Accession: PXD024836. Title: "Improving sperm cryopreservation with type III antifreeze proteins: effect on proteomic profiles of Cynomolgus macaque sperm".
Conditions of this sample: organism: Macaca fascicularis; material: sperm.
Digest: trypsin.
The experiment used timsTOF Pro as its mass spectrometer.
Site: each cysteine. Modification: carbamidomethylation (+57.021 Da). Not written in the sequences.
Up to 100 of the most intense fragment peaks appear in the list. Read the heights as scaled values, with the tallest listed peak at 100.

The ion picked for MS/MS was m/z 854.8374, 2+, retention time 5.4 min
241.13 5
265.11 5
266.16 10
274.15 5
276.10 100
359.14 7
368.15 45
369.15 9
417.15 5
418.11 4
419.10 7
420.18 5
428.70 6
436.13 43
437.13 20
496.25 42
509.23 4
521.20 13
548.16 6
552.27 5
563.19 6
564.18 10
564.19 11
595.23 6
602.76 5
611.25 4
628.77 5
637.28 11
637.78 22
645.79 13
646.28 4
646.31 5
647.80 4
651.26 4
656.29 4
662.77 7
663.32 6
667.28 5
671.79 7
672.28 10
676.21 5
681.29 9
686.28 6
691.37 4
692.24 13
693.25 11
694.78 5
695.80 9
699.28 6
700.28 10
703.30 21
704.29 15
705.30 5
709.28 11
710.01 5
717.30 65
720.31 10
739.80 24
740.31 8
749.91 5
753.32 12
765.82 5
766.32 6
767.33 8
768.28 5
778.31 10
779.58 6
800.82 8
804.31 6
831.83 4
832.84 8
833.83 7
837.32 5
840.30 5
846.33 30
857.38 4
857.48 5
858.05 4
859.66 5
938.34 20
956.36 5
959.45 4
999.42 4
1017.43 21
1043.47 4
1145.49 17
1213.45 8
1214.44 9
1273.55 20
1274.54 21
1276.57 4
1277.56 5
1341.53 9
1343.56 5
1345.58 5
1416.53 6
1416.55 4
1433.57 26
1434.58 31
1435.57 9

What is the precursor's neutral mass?
Result 1707.660 Da; calc: (m/z − 1.00728) × 2.

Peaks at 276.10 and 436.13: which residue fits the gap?
Spacing 160.03 -> cysteine (C) with carbamidomethylation, residue mass 160.03.

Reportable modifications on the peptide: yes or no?
None.

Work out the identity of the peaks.
y2 +PC at 276.10, y3 +C at 436.13, y4 +Q at 564.19, y5 +Q at 692.24, y7 +TY at 956.36, y9 +PC at 1213.45, y10 +K at 1341.53, y11++ +H at 739.80, y12++ +E at 804.31, b3 +TEH at 368.15, b4 +K at 496.25, b6 +PC at 753.32, b8 +TY at 1017.43, b8++ at 509.23, b9 +Q at 1145.49, b10 +Q at 1273.55, b10++ at 637.28, b11 +C at 1433.57, b11++ at 717.30, b12++ +P at 765.82, y7-H2O at 938.34, b8-H2O at 999.42, b10-NH3++ at 628.77, b11-NH3 at 1416.55, p-NH3++ at 846.33, int TY at 265.11, int HK at 266.16, int PCT at 359.14, int PCTYQQ at 778.31, b12++ M+1 at 766.32, y9 M+1 at 1214.44, b10 M+1 at 1274.54, b11 M+1 at 1434.58

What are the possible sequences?
#1 TEHKPCTYQQCPC | high